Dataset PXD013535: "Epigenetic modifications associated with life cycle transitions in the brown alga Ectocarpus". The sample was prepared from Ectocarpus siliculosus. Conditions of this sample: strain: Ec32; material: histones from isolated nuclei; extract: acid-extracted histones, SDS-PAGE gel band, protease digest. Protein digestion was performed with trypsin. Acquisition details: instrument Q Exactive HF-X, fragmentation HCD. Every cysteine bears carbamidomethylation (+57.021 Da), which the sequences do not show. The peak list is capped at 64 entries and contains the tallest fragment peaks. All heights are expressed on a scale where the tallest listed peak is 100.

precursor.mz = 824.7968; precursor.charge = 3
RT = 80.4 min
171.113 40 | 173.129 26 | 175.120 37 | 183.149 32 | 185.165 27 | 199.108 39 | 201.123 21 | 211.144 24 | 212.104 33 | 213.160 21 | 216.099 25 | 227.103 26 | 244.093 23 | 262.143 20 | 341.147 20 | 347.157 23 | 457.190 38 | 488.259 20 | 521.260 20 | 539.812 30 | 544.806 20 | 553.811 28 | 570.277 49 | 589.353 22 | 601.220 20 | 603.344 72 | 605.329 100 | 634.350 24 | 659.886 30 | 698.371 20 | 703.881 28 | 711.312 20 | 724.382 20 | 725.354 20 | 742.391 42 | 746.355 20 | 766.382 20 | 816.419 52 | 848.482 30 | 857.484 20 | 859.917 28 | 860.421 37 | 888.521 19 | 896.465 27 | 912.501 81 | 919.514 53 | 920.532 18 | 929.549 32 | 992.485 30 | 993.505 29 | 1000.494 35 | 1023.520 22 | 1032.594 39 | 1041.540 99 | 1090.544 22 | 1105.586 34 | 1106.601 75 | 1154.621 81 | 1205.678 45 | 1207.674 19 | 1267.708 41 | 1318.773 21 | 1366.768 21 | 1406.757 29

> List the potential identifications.
TPEEIKPTPIVIIEGLHPFVDK
Chance of being right: 0.99
Alternative assignments: none close

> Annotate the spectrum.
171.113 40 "a2" | 173.129 26 "unknown" | 175.120 37 "unknown" | 183.149 32 "int. PI-CO" | 185.165 27 "int. IV-CO" | 199.108 39 "b2" | 201.123 21 "unknown" | 211.144 24 "int. PI" | 212.104 33 "unknown" | 213.160 21 "int. IV" | 216.099 25 "unknown" | 227.103 26 "int. PE" | 244.093 23 "unknown" | 262.143 20 "y2" | 341.147 20 "unknown" | 347.157 23 "unknown" | 457.190 38 "b4" | 488.259 20 "b9-H2O(2+)" | 521.260 20 "unknown" | 539.812 30 "unknown" | 544.806 20 "b10-H2O(2+)" | 553.811 28 "b10(2+)" | 570.277 49 "b5" | 589.353 22 "unknown" | 601.220 20 "unknown" | 603.344 72 "b11(2+)" | 605.329 100 "y5" | 634.350 24 "y11(2+)" | 659.886 30 "b12(2+)" | 698.371 20 "b6" | 703.881 28 "unknown" | 711.312 20 "unknown" | 724.382 20 "y6-H2O" | 725.354 20 "y6-NH3" | 742.391 42 "y6" | 746.355 20 "unknown" | 766.382 20 "unknown" | 816.419 52 "unknown" | 848.482 30 "unknown" | 857.484 20 "b16-NH3(2+)" | 859.917 28 "unknown" | 860.421 37 "unknown" | 888.521 19 "unknown" | 896.465 27 "b8" | 912.501 81 "y8" | 919.514 53 "unknown" | 920.532 18 "unknown" | 929.549 32 "unknown" | 992.485 30 "unknown" | 993.505 29 "unknown" | 1000.494 35 "unknown" | 1023.520 22 "y9-H2O" | 1032.594 39 "unknown" | 1041.540 99 "y9" | 1090.544 22 "unknown" | 1105.586 34 "unknown" | 1106.601 75 "b10" | 1154.621 81 "y10" | 1205.678 45 "b11" | 1207.674 19 "unknown" | 1267.708 41 "y11" | 1318.773 21 "b12" | 1366.768 21 "y12" | 1406.757 29 "unknown"

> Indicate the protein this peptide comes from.
Phosphoribulokinase (PRK, D8LBI0), residues 195 to 216.

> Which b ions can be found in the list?
b2, b4, b5, b6, b8, b10, b11 and b12.

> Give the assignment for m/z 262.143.
What appears at m/z 262.143 is y2, namely the last 2 residues (DK), charge 1+.